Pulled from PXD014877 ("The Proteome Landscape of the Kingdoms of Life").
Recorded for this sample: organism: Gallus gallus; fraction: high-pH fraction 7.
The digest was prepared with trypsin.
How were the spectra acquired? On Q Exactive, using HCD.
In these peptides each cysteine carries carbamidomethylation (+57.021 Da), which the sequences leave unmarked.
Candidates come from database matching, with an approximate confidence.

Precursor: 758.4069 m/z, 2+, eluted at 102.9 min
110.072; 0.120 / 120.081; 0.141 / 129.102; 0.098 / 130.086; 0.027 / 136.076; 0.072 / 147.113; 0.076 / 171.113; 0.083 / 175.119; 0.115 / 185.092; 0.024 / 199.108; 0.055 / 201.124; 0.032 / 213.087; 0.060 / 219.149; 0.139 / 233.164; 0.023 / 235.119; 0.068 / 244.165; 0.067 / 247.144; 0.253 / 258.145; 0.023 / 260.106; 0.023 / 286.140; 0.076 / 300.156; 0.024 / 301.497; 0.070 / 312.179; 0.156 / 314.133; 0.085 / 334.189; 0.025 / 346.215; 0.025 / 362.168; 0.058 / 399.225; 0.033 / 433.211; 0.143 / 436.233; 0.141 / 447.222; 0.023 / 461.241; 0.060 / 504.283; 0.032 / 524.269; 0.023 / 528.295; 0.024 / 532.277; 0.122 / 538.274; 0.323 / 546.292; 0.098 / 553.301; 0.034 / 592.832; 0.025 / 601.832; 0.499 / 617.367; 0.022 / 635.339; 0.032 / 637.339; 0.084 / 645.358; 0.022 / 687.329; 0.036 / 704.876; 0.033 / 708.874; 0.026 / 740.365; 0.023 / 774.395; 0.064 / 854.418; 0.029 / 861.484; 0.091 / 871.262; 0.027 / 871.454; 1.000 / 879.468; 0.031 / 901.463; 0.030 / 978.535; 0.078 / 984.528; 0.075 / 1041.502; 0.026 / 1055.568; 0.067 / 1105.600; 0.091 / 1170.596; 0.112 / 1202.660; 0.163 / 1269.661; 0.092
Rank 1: VFVDALPHVPEHR
Posterior probability: 99%
Runners-up: none found
Precursor mass error: -0.1 ppm; Intensity explained: 65%; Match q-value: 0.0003; Stretches of unproven order: P10-E11
Ion assignments:
| m/z | ion |
|---|---|
| 110.072 | immonium H |
| 120.081 | immonium F |
| 175.119 | y1 |
| 219.149 | a2 |
| 235.119 | int(PH) |
| 247.144 | b2 |
| 286.140 | int(VDA) |
| 300.156 | int(DAL) |
| 312.179 | y2 |
| 334.189 | int(PHV) |
| 346.215 | b3 |
| 362.168 | int(FVD) |
| 399.225 | int(VDAL) |
| 433.211 | int(FVDA) |
| 436.233 | y7++ |
| 461.241 | b4 |
| 504.283 | a5 |
| 528.295 | y9++ |
| 532.277 | b5 |
| 538.274 | y4 |
| 617.367 | a6 |
| 635.339 | y11++ |
| 637.339 | y5 |
| 645.358 | b6 |
| 708.874 | y12++ |
| 774.395 | y6 |
| 854.418 | y7-NH3 |
| 871.454 | y7 |
| 879.468 | b8 |
| 978.535 | b9 |
| 984.528 | y8 |
| 1055.568 | y9 |
| 1170.596 | y10 |
| 1269.661 | y11 |